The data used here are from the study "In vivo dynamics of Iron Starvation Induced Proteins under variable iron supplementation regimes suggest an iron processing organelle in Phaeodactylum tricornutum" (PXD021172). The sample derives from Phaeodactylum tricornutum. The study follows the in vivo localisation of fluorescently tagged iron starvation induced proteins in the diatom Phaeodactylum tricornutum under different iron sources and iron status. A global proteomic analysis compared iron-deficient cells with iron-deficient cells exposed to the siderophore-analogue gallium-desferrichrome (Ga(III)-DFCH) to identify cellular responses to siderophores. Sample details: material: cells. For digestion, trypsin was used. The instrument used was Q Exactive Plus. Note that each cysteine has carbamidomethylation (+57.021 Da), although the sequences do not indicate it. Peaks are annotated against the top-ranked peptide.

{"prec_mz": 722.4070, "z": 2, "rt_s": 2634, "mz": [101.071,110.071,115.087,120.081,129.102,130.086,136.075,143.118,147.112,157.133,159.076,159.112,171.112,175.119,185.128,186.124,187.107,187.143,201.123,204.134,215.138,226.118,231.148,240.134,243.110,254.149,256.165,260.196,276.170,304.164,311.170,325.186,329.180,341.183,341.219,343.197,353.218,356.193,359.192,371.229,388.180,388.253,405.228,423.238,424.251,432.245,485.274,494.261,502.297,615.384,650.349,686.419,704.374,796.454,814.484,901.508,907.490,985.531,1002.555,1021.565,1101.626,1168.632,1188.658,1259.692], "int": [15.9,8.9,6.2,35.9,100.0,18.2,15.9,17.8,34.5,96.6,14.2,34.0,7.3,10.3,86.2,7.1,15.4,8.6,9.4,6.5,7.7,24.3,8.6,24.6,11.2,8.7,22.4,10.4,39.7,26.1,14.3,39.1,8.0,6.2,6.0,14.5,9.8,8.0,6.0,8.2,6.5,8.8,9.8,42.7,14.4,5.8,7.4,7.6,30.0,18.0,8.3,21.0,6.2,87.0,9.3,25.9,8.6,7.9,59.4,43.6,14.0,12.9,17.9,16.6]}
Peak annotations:
| m/z | ion |
|---|---|
| 147.112 | y1 +K |
| 260.196 | y2 +I |
| 388.253 | y3 +Q |
| 502.297 | y4 +N |
| 615.384 | y5 +L |
| 686.419 | y6 +A |
| 814.484 | y7 +Q |
| 901.508 | y8 +S |
| 1002.555 | y9 +T |
| 1101.626 | y10 +V |
| 1188.658 | y11 +S |
| 1259.692 | y12 +A |
| 185.128 | b2 +AI |
| 256.165 | b3 +A |
| 343.197 | b4 +S |
| 129.102 | y1-H2O |
| 130.086 | y1-NH3 |
| 371.229 | y3-NH3 |
| 485.274 | y4-NH3 |
| 985.531 | y9-NH3 |
| 325.186 | b4-H2O |
| 424.251 | b5-H2O |
| 157.133 | a2 |
| 159.076 | int. AS |
| 159.112 | int. SV-CO |
| 187.107 | int. SV |
| 201.123 | int. VT |
| 243.110 | int. NQ |
| 356.193 | int. LNQ |
| 359.192 | int. ASVT |
| 388.180 | int. TSQA |
| 101.071 | immonium Q |
Peptide call: AIASVTSQALNQIK (0.90)
Precursor mass error: -6.8 ppm
Bonds covered: 12 of 13
Taxon: Phaeodactylum tricornutum